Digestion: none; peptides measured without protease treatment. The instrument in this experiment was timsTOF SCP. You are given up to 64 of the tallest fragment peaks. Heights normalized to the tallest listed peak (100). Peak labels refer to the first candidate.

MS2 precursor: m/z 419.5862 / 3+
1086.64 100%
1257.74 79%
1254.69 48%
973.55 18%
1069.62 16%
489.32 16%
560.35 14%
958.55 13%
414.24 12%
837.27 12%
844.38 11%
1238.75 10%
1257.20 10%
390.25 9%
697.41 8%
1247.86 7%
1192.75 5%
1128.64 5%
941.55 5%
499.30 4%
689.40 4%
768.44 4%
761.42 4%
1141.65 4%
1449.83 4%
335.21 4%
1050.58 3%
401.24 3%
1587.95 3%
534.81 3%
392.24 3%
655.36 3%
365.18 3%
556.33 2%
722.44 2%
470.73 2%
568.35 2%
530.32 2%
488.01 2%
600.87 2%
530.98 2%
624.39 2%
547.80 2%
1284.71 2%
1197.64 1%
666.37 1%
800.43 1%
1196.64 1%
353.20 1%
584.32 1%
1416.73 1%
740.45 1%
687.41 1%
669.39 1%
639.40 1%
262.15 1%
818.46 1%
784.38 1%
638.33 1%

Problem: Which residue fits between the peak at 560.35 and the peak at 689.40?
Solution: The residue matching the gap of 129.05 is glutamate (E), residue mass 129.04.

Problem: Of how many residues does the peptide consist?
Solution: Residue count: 11.

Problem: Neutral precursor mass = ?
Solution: 1255.737 Da, found by subtracting 1.00728 from the m/z and multiplying the difference by 3.

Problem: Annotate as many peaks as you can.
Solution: 390.25 y3+, 489.32 y4+, 560.35 y5+, 689.40 y6+, 973.55 y8+, 1086.64 y9+, 568.35 b5+, 697.41 b6+, 768.44 b7+, 800.43 y7-NH3+, 1069.62 y9-NH3+, 534.81 y9-H2O++, 740.45 a7+, 414.24 AVSR internal

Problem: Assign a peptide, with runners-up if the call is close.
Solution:
1. GLLRQEAVSRK [99%]

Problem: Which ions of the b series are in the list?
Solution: b5, b6 and b7.

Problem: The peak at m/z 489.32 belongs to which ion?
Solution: m/z 489.32 represents y4+, namely the last 4 residues (VSRK), charge 1+.

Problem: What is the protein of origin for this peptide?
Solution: Kanadaptin (SLC4A1AP, Q9BWU0), residues 388 to 398.

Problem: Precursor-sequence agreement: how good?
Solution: A theoretical m/z of 419.5860 puts the error at +0.6 ppm.